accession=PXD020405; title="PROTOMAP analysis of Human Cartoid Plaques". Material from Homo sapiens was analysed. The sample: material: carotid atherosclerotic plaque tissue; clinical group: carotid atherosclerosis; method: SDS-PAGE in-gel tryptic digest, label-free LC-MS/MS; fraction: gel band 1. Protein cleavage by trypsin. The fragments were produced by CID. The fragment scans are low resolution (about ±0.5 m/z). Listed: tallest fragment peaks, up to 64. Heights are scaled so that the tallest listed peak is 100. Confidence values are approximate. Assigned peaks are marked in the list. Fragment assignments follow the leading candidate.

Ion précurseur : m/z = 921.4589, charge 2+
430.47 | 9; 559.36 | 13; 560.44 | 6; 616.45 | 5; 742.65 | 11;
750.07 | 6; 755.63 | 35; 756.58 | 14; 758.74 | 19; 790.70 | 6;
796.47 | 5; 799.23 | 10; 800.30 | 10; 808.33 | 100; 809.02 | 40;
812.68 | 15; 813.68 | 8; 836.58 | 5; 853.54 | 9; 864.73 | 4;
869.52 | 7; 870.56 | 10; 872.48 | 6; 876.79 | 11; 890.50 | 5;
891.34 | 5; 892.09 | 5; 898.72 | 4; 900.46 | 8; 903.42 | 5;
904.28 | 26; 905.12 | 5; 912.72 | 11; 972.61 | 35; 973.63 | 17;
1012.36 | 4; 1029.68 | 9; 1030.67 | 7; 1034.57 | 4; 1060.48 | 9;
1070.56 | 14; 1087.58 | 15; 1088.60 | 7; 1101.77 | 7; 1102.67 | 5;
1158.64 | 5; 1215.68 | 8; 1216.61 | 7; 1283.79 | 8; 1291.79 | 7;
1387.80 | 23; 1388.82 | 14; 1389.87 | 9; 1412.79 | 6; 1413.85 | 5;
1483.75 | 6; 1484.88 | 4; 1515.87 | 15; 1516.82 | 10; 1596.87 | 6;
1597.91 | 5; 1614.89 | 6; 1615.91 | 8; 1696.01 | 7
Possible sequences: not identified
Neutral mass: 1840.903 Da